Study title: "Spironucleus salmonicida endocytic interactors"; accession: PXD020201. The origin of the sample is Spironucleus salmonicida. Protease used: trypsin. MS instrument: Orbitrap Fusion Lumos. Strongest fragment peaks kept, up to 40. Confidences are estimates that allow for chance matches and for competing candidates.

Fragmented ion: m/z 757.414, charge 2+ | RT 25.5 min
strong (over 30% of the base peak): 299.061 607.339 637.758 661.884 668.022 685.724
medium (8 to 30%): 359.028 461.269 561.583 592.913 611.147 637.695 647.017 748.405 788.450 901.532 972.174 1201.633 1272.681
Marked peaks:
- 461.269: y4
- 748.405: prec-18^2
- 788.450: y7
- 901.532: y8
- 1201.633: y11
- 1272.681: y12
Candidate sequences:
1. QLADGQIDVISVQK: high, 90%
Mods: none
Elemental formula: C65H112N18O23
Explained intensity: 20%
Backbone bonds with an ion: 5 of 13
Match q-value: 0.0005
Observed mass: 1512.813 Da